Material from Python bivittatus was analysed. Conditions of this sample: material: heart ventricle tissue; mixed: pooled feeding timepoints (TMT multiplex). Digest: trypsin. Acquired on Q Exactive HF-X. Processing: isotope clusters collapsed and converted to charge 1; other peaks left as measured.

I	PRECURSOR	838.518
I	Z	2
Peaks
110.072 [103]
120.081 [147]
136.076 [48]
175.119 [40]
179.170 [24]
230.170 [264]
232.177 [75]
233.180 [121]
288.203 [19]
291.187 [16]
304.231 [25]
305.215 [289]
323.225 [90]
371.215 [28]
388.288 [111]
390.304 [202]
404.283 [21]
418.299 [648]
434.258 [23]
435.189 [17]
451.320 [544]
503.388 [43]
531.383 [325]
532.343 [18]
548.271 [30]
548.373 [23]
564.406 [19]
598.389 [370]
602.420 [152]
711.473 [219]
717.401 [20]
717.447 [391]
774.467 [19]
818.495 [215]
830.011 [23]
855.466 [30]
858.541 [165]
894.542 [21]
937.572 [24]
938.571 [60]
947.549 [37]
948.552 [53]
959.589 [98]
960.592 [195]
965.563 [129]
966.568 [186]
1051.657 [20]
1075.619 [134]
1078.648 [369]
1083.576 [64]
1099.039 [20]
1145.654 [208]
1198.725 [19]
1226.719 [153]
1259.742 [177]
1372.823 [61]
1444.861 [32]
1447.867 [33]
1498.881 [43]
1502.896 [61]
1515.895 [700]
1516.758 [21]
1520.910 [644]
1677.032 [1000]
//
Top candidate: [TMTpro]-LIADTFLFK[TMTpro]
Certainty: 0.99
Elemental formula: C69[13C]14H132N12[15N]4O19 | Calculated monoisotopic mass: 1675.0206 Da | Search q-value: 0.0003 | From protein: isopentenyl-diphosphate Delta-isomerase (LOC103058764, A0A9F2KWL2) | Residues: 212-220 | Taxon: Python bivittatus | Precursor neutral mass: 1675.021 Da | Order not shown by the fragments: none
Fragment matches:
mz,ion
451.32,y1 +K[TMTpro]
598.39,y2 +F
711.47,y3 +L
858.54,y4 +F
959.59,y5 +T
1145.65,y7 +AD
418.30,b1 +[TMTpro]-L
531.38,b2 +I
602.42,b3 +A
717.45,b4 +D
818.50,b5 +T
965.56,b6 +F
1078.65,b7 +L
947.55,b6-H2O
390.30,a1
503.39,a2
937.57,a6
830.01,prec-NH3^2+
435.19,int ADTF
120.08,F immonium
305.22,cleaved tag